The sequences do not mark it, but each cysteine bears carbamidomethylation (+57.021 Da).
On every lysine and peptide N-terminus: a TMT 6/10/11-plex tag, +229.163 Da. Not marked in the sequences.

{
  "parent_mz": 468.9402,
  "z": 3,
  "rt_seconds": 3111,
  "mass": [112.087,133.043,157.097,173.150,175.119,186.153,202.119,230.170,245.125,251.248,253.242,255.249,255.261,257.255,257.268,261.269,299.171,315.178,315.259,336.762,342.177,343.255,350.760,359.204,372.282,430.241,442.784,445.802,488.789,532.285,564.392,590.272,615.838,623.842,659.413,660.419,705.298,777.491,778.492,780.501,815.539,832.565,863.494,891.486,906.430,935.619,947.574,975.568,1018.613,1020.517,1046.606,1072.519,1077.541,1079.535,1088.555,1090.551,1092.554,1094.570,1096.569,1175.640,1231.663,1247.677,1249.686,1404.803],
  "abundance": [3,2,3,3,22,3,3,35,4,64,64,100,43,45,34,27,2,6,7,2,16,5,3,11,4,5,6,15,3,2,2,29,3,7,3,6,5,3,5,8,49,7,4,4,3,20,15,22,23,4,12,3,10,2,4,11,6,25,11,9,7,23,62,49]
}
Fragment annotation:
  175.12 y1 +R
  359.20 y3 +PS
  430.24 y4 +A
  590.27 y5 +C
  705.30 y6 +D
  343.26 b1 +L
  350.76 b2(2+) +K
  815.54 b3 +D
  975.57 b4 +C
  1046.61 b5 +A
  245.13 y2-NH3
  342.18 y3-NH3
  315.26 a1
  947.57 a4
  1018.61 a5
  1404.80 precursor
  112.09 Imm-R-NH3
  133.04 Imm-C(cam)
  230.17 intact tag
Putative peptide: LKDCAPSR
Probability correct: 0.99
Error: +1.9 ppm
Explained intensity: 32%
Species: Cyprinodon variegatus
Stretches of unproven order: P6-S7

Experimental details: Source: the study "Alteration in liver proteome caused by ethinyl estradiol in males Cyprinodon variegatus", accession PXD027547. Source species: Cyprinodon variegatus. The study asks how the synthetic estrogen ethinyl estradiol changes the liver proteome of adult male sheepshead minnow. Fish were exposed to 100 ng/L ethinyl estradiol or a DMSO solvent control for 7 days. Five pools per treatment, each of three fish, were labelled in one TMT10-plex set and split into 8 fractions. Conditions of this sample: run type: fraction series; material: liver; sex: male; TMT mix: 5 ethinyl estradiol 100 ng/L pools and 5 solvent control (DMSO) pools; time: 7 days exposure. Proteins were cut into peptides with trypsin. Spectra from LTQ Orbitrap Elite.